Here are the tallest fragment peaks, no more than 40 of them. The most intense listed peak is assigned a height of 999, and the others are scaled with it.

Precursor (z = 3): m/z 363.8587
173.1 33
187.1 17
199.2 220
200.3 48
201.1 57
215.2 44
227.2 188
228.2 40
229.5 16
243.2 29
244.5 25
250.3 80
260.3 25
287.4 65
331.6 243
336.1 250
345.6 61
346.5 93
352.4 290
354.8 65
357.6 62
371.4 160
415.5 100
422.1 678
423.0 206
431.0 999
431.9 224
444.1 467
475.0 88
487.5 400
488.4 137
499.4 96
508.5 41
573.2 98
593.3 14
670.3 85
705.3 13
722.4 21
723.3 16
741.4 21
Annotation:
- 260.3: y2 +LK
- 499.4: y5 +PAA
- 250.3: y5++
- 573.2: b5-H2O
- 670.3: b6-H2O
- 741.4: b7-H2O
- 336.1: b6-NH3++ or b6-H2O++
- 371.4: b7-H2O++ or y7++
- 415.5: y8++ or b8++
Best match: EMSKDPAALK (confidence 99%)
Molecular formula: C46H80N12O16S
Error: +0.6 ppm
Source protein: Sll1757 protein (sll1757, P73652)
Position in protein: 211-220
Precursor neutral mass: 1088.554 Da
Order not shown by the fragments: E1-D5, P6-A8, L9-K10

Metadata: Sample source (organism): Synechocystis sp. PCC 6803. Proteins were digested with trypsin. Mass spectrometer used: LTQ Orbitrap Velos. Fragments were measured at unit resolution, so match them within 0.5 m/z.